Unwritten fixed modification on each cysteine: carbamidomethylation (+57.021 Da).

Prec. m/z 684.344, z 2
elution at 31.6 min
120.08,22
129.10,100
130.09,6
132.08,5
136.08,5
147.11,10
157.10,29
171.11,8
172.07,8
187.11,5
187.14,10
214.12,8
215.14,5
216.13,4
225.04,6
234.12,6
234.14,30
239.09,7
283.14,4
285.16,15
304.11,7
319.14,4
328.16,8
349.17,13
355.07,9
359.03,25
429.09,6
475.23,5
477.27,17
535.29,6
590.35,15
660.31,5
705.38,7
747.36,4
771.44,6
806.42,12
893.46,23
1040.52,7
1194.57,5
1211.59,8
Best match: (carb)-IGNFSTDIKDSK 0.99
PTMs: carbamylation on the N-terminus
Theoretical neutral mass: 1366.6729 Da
Cleavages seen: 11 of 11
Protein: Plastin-2 (LCP1, P13796)
Residues: 286-297
Species: Homo sapiens
Observed mass: 1366.673 Da
Order not fixed by the main ion series: none
Identified fragments: y1 +K = 147.11; y2 +S = 234.14; y3 +D = 349.17; y4 +K = 477.27; y5 +I = 590.35; y6 +D = 705.38; y7 +T = 806.42; y8 +S = 893.46; y9 +F = 1040.52; y11 +GN = 1211.59; b1 +(carb)-I = 157.10; b2 +G = 214.12; b3 +N = 328.16; b4 +F = 475.23; y1-NH3 = 130.09; y2-H2O = 216.13; y11-NH3 = 1194.57; a1 = 129.10; GN internal = 172.07; STD internal = 304.11; GNF internal = 319.14; Imm-F = 120.08

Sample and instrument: Biological source: Homo sapiens. Enzyme used for proteolysis: trypsin. Ion dissociation was performed by HCD.